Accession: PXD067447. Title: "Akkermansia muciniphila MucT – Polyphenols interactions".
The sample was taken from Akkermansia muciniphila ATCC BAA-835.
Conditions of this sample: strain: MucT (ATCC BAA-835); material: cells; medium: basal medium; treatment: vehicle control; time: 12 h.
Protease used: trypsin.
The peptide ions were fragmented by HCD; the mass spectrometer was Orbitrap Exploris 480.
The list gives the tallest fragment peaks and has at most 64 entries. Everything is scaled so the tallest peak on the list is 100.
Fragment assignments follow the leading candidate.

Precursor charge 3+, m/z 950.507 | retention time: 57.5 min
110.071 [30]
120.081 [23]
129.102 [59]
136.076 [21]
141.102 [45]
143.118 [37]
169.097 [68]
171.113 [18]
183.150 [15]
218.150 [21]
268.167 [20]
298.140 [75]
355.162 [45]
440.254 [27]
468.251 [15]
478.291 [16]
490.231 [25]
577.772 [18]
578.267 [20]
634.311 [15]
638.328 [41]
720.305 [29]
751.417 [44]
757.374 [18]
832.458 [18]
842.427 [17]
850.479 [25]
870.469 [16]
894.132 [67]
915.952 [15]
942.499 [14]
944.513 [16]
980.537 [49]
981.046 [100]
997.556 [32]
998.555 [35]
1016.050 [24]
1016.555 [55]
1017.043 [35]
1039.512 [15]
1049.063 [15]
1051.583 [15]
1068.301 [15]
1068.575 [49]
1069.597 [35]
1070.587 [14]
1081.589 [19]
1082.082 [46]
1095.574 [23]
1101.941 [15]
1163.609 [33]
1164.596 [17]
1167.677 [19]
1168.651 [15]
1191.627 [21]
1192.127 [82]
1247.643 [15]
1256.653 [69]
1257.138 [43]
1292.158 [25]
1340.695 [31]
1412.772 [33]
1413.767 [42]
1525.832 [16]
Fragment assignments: 218.15 [y2 +AK] | 638.33 [y6] | 751.42 [y7 +I] | 850.48 [y8 +V] | 997.56 [y9 +F] | 1068.58 [y10 +A] | 1167.68 [y11 +V] | 1412.77 [y14 +GST] | 1525.83 [y15 +L] | 980.54 [y19 2+] | 1016.05 [y20 2+ +A] | 1081.59 [y21 2+ +M] | 1191.63 [y23 2+ +GY] | 171.11 [b2 +GL] | 268.17 [b3 +P] | 468.25 [b5 +AE] | 129.10 [y1-H2O] | 1051.58 [y10-NH3] | 1247.64 [y24-NH3 2+] | 143.12 [a2] | 440.25 [a5] | 298.14 [int(PAE)] | 355.16 [int(PAEG)] | 110.07 [immonium H] | 120.08 [immonium F] | 136.08 [immonium Y] | 981.05 [y19 2+ isotope] | 998.56 [y9 isotope] | 1016.56 [y20 2+ isotope] | 1082.08 [y21 2+ isotope] | 1413.77 [y14 isotope]
Potential peptides:
#1 GLPAEGYMAPISHLGSTVAFVIGCLFAK	fairly confident
Mods: none; Calculated monoisotopic mass: 2848.4656 Da; Cleavages seen: 15 of 27; Source protein: 2-oxoisovalerate dehydrogenase subunit alpha (Amuc_0887, B2UQI5); Residues: 90-117; Species: Akkermansia muciniphila; Precursor neutral mass: 2848.499 Da; Order not fixed by the main ion series: G1-L2, A4-E5, G6-Y7, P10-H13, G15-T17, G23-F26, A27-K28